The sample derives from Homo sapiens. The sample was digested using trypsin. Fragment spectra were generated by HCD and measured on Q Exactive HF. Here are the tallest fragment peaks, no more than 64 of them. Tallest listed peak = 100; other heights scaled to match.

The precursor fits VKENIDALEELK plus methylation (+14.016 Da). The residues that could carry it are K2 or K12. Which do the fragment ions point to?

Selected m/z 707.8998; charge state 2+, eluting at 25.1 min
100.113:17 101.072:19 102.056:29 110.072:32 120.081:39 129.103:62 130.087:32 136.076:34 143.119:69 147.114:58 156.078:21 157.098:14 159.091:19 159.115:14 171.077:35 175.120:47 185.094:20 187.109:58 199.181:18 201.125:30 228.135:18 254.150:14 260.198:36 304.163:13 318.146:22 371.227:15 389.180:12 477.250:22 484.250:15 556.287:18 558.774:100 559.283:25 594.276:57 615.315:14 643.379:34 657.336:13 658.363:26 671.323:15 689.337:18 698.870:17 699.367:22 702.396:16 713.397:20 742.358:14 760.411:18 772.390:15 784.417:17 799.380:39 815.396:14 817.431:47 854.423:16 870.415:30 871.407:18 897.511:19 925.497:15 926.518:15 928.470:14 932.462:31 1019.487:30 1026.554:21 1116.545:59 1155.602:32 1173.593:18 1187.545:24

Modification site K2, peptide VK(me)ENIDALEELK. A modification at K2 accounts for y1 at 147.114, y2 at 260.198 and y7 at 817.431, whereas one at K12 does not.

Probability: 0.90
Interpreted peaks: imm E 102.056; y1-H2O 129.103; y1-NH3 130.087; y1 147.114; y2 260.198; b3 371.227; y11²⁺ 658.363; precursor-NH3²⁺ 699.367; y6 702.396; b7 784.417; y7 817.431; b8 897.511; b9 1026.554; b10 1155.602; y10 1173.593